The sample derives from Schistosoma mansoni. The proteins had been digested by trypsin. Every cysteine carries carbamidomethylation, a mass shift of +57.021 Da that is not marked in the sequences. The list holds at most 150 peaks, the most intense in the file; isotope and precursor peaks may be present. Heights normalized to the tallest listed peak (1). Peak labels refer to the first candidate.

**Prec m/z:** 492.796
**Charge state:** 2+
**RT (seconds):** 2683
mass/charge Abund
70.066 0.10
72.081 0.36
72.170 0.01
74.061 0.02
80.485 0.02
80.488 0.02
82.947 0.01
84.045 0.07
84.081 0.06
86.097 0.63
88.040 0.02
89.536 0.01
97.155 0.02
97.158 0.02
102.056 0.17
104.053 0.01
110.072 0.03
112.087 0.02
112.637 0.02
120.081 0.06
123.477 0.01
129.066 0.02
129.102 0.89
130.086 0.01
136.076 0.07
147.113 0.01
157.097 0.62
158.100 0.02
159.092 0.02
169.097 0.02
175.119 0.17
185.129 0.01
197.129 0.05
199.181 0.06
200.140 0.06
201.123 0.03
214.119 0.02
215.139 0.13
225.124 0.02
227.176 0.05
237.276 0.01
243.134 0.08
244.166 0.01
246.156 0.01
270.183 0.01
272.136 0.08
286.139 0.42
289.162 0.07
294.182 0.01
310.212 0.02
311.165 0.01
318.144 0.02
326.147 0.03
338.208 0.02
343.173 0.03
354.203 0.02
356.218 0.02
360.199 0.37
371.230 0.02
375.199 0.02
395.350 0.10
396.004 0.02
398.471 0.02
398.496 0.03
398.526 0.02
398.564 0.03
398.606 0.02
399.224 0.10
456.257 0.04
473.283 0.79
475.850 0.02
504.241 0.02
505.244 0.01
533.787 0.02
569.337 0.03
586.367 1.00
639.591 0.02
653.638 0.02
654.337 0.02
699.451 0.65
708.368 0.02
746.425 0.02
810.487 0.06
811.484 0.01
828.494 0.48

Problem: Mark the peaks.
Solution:
72.081,imm. V
84.045,imm. E-18
86.097,imm. L/I
102.056,imm. E
112.087,imm. R-17
129.102,a2
157.097,b2
158.100,b2+i
175.119,y1
185.129,LA internal
199.181,II-28 internal
215.139,EI-28 internal
225.124,EI-18 internal
227.176,II internal
243.134,EI internal
272.136,y2-17
286.139,b3
289.162,y2
338.208,EII-18 internal
343.173,y3-17
356.218,EII internal
360.199,y3
371.230,a4
399.224,b4
456.257,y4-17
473.283,y4
569.337,y5-17
586.367,y5
699.451,y6
828.494,y7

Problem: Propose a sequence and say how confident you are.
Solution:
* GVEIILANR (0.99)

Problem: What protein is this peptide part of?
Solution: SERPIN domain-containing protein (A0A5K4F610), residues 87 to 95; it is shared, with other genes numbering 3.

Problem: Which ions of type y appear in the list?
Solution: y1, y2, y3, y4, y5, y6 and y7.

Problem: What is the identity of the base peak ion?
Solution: m/z 586.367, ion y5, the last 5 residues (ILANR), charge 1+.

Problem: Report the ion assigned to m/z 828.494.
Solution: m/z 828.494 represents y7, namely the last 7 residues (EIILANR), charge 1+.